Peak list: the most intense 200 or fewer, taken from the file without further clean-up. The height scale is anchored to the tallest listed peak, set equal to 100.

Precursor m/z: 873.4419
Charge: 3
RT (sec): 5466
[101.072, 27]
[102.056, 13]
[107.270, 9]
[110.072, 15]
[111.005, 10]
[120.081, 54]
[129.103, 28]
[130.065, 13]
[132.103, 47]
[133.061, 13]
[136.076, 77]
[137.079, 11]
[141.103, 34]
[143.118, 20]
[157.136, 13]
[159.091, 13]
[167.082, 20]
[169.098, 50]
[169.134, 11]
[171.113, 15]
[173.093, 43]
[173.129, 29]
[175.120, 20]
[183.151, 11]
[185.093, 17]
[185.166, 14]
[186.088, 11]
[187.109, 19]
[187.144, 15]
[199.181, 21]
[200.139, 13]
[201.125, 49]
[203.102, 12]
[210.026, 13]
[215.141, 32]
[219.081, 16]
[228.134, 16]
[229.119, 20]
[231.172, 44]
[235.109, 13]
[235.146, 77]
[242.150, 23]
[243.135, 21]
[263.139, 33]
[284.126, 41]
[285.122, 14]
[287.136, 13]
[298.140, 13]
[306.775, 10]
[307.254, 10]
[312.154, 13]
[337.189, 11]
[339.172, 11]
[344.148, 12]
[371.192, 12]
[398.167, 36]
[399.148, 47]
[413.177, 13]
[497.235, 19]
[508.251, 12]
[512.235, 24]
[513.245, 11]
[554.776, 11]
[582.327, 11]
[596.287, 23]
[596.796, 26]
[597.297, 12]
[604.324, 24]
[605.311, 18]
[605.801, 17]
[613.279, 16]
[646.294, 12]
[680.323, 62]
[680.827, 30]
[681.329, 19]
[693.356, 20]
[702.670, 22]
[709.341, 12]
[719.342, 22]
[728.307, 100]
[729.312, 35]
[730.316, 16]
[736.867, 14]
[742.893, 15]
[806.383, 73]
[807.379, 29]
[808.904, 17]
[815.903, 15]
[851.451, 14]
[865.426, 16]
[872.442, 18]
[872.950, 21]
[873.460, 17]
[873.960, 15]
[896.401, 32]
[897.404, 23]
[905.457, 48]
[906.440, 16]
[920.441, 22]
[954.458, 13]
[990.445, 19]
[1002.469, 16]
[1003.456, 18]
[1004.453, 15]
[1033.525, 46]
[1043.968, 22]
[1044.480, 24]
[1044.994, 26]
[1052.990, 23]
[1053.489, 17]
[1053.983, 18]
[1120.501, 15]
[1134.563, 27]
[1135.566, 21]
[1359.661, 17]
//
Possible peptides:
#1 IESSDSLRNLEDIIQVSDGAMVAR [90%]
PTMs: none
Elemental formula: C108H184N32O41S
Monoisotopic mass: 2617.3017 Da
Precursor error: +0.8 ppm
Backbone bonds with an ion: 10 of 23
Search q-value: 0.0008
Organism: Marchantia polymorpha
Precursor neutral mass: 2617.304 Da
Ion assignments:
ion	m/z
y8	806.38
b12(2+)	680.32
y9	905.46
y10	1033.53
a2	215.14
b12(2+) M+1	680.83
y8 M+1	807.38
immonium Q	101.07
y6	604.32
y7	719.34
b2	243.14
y1	175.12
b12(2+) M+2	681.33
b12	1359.66
y15(2+)	808.90
b9	1002.47
b13(2+)	736.87
immonium E	102.06
b3-H2O	312.15
y10-H2O(2+)	508.25

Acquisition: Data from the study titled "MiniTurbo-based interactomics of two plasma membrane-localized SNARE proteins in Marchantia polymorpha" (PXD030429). Species: Marchantia polymorpha. Enzymatic digestion was performed using trypsin. Run on Q Exactive, fragmented with HCD.